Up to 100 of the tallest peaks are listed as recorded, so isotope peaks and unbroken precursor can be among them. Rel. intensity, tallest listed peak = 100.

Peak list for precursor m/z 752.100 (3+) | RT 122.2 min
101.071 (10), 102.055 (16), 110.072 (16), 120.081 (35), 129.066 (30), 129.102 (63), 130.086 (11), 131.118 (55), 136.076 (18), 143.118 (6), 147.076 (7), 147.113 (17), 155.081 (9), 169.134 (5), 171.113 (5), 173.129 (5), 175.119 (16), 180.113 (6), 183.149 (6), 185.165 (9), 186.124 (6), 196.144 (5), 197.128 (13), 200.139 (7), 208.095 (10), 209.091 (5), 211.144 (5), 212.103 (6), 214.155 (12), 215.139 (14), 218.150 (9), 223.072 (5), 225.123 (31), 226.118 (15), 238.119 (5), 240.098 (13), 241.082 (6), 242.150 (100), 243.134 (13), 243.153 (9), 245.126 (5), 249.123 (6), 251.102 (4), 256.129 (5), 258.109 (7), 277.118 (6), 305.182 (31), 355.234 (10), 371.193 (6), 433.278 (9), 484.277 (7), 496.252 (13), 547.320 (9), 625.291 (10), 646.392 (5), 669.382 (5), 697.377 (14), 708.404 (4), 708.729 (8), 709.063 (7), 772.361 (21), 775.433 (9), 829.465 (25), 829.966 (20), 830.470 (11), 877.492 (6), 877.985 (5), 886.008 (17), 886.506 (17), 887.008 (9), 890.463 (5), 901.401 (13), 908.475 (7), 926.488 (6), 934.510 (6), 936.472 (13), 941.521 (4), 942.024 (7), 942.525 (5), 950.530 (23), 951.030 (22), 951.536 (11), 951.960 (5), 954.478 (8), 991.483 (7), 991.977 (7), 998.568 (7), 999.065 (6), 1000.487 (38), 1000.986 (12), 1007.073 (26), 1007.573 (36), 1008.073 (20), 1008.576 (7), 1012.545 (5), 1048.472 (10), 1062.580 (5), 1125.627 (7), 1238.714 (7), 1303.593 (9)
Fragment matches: y1 at 147.113, y2 at 218.150, y3 at 305.182, y4 at 433.278, y5 at 547.320, y6 at 646.392, y7 at 775.433, y8 at 890.463, y15^2+ at 829.465, y16^2+ at 886.008, y17^2+ at 950.530, y18^2+ at 1007.073, b2 at 242.150, b3 at 355.234, b4 at 484.277, y1-H2O at 129.102, y1-NH3 at 130.086, y2-H2O at 200.139, y16-NH3^2+ at 877.492, y17-H2O^2+ at 941.521, y17-NH3^2+ at 942.024, y18-NH3^2+ at 998.568, y19-NH3^2+ at 1062.580, b2-NH3 at 225.123, a2 at 214.155, int(QIE) at 371.193, imm Q at 101.071, imm E at 102.055, b2 isotope at 243.153, y15^2+ isotope at 829.966, y15^2+ 2nd isotope at 830.470, y16^2+ isotope at 886.506, y16^2+ 2nd isotope at 887.008, y17-NH3^2+ isotope at 942.525, y17^2+ isotope at 951.030, y17^2+ 2nd isotope at 951.536, y18-NH3^2+ isotope at 999.065, y18^2+ isotope at 1007.573, y18^2+ 2nd isotope at 1008.073, y18^2+ 3rd isotope at 1008.576
Shortlist:
#1 LQIEIGKLRAELDEVNKSAK (99%)
Cleavages seen: 12 of 19; From protein: Lamin-B2 (LMNB2, Q03252); Position in protein: 117-136

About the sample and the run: Organism of origin: Homo sapiens. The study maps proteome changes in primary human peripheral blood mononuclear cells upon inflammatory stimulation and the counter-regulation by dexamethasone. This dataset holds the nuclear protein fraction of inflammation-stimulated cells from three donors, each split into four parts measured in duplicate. The peptides come from proteins digested with trypsin. Peptide fragmentation: HCD.